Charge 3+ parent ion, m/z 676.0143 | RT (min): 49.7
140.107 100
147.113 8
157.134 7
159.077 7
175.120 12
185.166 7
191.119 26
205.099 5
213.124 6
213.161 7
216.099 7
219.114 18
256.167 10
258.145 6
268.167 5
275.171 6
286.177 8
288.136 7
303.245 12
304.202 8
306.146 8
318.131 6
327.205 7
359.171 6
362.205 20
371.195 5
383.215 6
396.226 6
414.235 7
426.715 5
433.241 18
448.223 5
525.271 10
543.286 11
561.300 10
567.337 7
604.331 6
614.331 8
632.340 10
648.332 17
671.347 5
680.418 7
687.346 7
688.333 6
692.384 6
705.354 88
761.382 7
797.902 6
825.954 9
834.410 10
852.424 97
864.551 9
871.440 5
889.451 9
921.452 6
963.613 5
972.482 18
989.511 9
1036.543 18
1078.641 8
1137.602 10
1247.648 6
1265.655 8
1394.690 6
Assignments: {"852.42": "y8", "705.35": "y7", "191.12": "a2", "362.21": "y3", "219.11": "b2", "972.48": "b10-18", "433.24": "y4", "1036.54": "y9", "648.33": "y6", "543.29": "y5-18", "1137.60": "y10", "632.34": "b6", "561.30": "y5", "834.41": "y8-18", "256.17": "internal AK[Propionyl]", "889.45": "b9", "286.18": "internal TK[Propionyl]", "147.11": "y1", "1265.66": "y12", "614.33": "b6-18", "306.15": "b3", "159.08": "internal AS", "761.38": "b7", "687.35": "y7-18", "216.10": "internal SQ", "327.21": "internal AAK[Propionyl]", "288.14": "b3-18", "414.24": "internal SAAK[Propionyl]", "1247.65": "y12-18", "275.17": "y2", "1394.69": "y13", "688.33": "y7-17", "359.17": "b4-18", "258.15": "y2-17", "871.44": "b9-18", "268.17": "internal TK[Propionyl]-18", "426.72": "y8^2+", "448.22": "b5", "371.20": "internal K[Propionyl]EG", "205.10": "internal FG"}
Assignment: FASAAK[Propionyl]EGATK[Propionyl]FGSQASQK
Certainty: 90%
Could also be: nothing close
Theoretical neutral mass: 2025.0167 Da; Precursor mass error: +2.1 ppm; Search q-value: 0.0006; Source protein: ADP-ribosylation factor GTPase-activating protein 1 (ARFGAP1, Q8N6T3); Species: Homo sapiens; Observed mass: 2025.021 Da

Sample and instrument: Sample source (organism): Homo sapiens. Sample conditions: strain: U2OS; material: cells (histone gel bands from total extract). The digest was prepared with trypsin. Tandem mass spectra were obtained on Q Exactive HF by means of HCD fragmentation.